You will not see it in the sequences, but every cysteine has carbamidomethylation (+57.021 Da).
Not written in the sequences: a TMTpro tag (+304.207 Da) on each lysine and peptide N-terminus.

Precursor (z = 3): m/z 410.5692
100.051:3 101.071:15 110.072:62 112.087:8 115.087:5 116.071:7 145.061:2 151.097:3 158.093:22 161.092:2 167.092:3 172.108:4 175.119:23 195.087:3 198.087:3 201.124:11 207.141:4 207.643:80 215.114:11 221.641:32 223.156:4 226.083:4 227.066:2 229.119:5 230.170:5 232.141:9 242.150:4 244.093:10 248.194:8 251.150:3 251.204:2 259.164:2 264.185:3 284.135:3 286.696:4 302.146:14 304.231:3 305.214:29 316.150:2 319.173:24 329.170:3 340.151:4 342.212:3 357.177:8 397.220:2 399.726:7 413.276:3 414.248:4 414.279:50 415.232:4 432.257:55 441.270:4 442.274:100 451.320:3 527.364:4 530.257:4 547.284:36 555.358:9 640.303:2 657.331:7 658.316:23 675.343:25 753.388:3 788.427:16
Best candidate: HLQDLSGR
Probability correct: 99%
Mods: only the fixed ones | Formula: C46[13C]7H89N15[15N]2O16 | Explained intensity: 78% | Organism: Homo sapiens | Observed mass: 1228.686 Da
Peaks accounted for: 175.119 (y1); 232.141 (y2); 319.173 (y3); 432.257 (y4); 547.284 (y5); 675.343 (y6); 788.427 (y7); 442.274 (b1); 221.641 (b1(2+)); 555.358 (b2); 342.212 (b3(2+)); 399.726 (b4(2+)); 158.093 (y1-NH3); 215.114 (y2-NH3); 302.146 (y3-NH3); 414.248 (y4-H2O); 415.232 (y4-NH3); 530.257 (y5-NH3); 657.331 (y6-H2O); 658.316 (y6-NH3); 329.170 (y6-H2O(2+)); 414.279 (a1); 527.364 (a2); 145.061 (internal SG); 201.124 (internal LS); 229.119 (internal DL); 242.150 (internal LQ); 244.093 (internal QD); 316.150 (internal DLS); 357.177 (internal LQD); 101.071 (imm(Q)); 110.072 (imm(H)); 112.087 (imm(R-NH3)); 305.214 (cleaved tag)

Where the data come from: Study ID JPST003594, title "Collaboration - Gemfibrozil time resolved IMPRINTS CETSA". Taxon: Homo sapiens. Time-resolved IMPRINTS-CETSA (thermal shift proteomics) study of PC3 prostate cancer cells treated with 1 mM gemfibrozil, to find proteins whose thermal stability changes over time after treatment. DMSO control and four treatment times (30 min, 2 h, 6 h, 12 h) in three biological replicates were TMT16-multiplexed per heating temperature and fractionated before LC-MS. The sample: strain: PC3; fraction: 7. Proteins were cut into peptides with trypsin. Fragmentation was carried out by HCD, with Q Exactive as the instrument.